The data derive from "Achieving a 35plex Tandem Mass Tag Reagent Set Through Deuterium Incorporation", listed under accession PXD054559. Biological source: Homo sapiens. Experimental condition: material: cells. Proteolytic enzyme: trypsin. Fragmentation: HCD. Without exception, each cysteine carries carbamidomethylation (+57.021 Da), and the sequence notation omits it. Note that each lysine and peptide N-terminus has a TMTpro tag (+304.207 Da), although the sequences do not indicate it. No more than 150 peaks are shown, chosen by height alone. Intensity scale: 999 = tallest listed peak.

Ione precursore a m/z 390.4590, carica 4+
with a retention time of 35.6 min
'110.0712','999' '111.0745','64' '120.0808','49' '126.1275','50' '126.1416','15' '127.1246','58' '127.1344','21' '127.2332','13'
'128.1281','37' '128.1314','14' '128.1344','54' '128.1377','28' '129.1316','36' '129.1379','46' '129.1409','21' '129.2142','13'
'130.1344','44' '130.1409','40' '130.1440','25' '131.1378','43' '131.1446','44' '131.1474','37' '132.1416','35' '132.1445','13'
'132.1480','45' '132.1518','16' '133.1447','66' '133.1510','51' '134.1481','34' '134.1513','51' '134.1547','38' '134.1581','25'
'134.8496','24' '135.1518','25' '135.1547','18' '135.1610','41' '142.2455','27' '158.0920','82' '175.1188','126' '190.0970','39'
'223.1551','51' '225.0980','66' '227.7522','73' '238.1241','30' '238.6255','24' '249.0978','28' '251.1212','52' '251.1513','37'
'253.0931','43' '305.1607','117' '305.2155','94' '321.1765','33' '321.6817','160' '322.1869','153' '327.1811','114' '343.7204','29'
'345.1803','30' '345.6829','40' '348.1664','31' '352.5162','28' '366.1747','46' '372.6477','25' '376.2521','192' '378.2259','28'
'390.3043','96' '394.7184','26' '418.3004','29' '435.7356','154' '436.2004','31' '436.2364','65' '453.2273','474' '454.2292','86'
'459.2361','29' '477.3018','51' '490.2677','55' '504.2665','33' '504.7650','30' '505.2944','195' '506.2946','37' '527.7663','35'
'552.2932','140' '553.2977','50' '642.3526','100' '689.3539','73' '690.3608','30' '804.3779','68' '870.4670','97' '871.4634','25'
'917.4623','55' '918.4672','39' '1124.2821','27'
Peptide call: AEHLDHVMFR
Chance of being right: 99%
Other contenders: none
PTMs: only the fixed ones
Observed mass: 1557.807 Da
Stretches of unproven order: M8-F9
Assigned peaks:
* 110.0712 = H immonium
* 453.2273 = y(3)+
* 505.2944 = b(2)+
* 376.2521 = b(1)+
* 321.6817 = b(3)++
* 435.7356 = b(5)++
* 552.2932 = y(4)+
* 175.1188 = y(1)+
* 305.1607 = y(2)-NH3+
* 642.3526 = b(3)+
* 870.4670 = b(5)+
* 305.2155 = cleaved tag
* 454.2292 = y(3)+ iso1
* 158.0920 = y(1)-NH3+
* 689.3539 = y(5)+
* 804.3779 = y(6)+
* 225.0980 = int DH-CO
* 133.1447 = reporter ion
* 436.2364 = b(5)++ iso1
* 111.0745 = H immonium iso1
* 127.1246 = reporter ion
* 917.4623 = y(7)+
* 128.1344 = reporter ion
* 133.1510 = reporter ion
* 477.3018 = a(2)+
* 134.1513 = reporter ion
* 223.1551 = int HL-CO
* 553.2977 = y(4)+ iso1
* 126.1275 = reporter ion
* 120.0808 = F immonium
* 129.1379 = reporter ion
* 366.1747 = int HLD
* 132.1480 = reporter ion
* 131.1446 = reporter ion
* 130.1344 = reporter ion
* 131.1378 = reporter ion
* 253.0931 = int DH
* 135.1610 = reporter ion
* 130.1409 = reporter ion
* 918.4672 = y(7)+ iso1
* 134.1547 = reporter ion
* 251.1513 = int HL
* 131.1474 = reporter ion
* 128.1281 = reporter ion
* 506.2946 = b(2)+ iso1
* 129.1316 = reporter ion
* 527.7663 = y(8)++
* 132.1416 = reporter ion
* 134.1481 = reporter ion
* 504.2665 = b(6)++
* 436.2004 = y(3)-NH3+
* 345.1803 = y(5)++
* 504.7650 = b(6)++ iso1
* 690.3608 = y(5)+ iso1
* 459.2361 = y(7)++
* 378.2259 = b(4)++
* 128.1377 = reporter ion
* 134.1581 = reporter ion
* 871.4634 = b(5)+ iso1
* 130.1440 = reporter ion
* 135.1518 = reporter ion
* 129.1409 = reporter ion
* 127.1344 = reporter ion
* 135.1547 = reporter ion
* 132.1518 = reporter ion
* 128.1314 = reporter ion
* 132.1445 = reporter ion